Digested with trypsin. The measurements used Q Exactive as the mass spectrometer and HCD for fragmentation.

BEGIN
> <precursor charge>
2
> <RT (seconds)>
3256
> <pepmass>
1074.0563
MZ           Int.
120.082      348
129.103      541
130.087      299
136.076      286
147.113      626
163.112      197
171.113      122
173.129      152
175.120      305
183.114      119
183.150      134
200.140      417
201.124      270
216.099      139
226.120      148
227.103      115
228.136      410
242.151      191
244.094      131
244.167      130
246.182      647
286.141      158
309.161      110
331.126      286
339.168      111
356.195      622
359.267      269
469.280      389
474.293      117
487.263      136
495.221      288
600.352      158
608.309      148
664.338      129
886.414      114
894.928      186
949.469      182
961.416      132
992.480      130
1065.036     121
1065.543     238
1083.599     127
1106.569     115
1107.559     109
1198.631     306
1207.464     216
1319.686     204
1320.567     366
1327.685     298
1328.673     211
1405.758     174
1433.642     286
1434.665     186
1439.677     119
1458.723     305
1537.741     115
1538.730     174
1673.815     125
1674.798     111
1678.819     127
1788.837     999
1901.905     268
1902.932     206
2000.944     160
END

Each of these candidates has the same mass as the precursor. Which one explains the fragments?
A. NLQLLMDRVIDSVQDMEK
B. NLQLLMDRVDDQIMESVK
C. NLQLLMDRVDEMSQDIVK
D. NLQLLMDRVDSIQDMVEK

C
For the b and y ions, the match counts are 9 for A, 13 for B, 21 for C and 11 for D.

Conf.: 99%
Ion assignments: y1 = 147.113; y2 = 246.182; y3 = 359.267; y4 = 474.293; y8 = 949.469; y11 = 1319.686; y12 = 1434.665; y14 = 1678.819; b2 = 228.136; b3 = 356.195; b4 = 469.280; b9 = 1083.599; b10 = 1198.631; b11 = 1327.685; b11^2+ = 664.338; b12 = 1458.723; b14 = 1673.815; b15 = 1788.837; b15^2+ = 894.928; b16 = 1901.905; b17 = 2000.944; y1-H2O = 129.103; y1-NH3 = 130.087; y16-NH3 = 1902.932; b3-NH3 = 339.168; b15-NH3^2+ = 886.414; b17-NH3^2+ = 992.480; a2 = 200.140; precursor-H2O^2+ = 1065.036; precursor-NH3^2+ = 1065.543; int SQ = 216.099; int LQ = 242.151; int QD = 244.094; int SQD = 331.126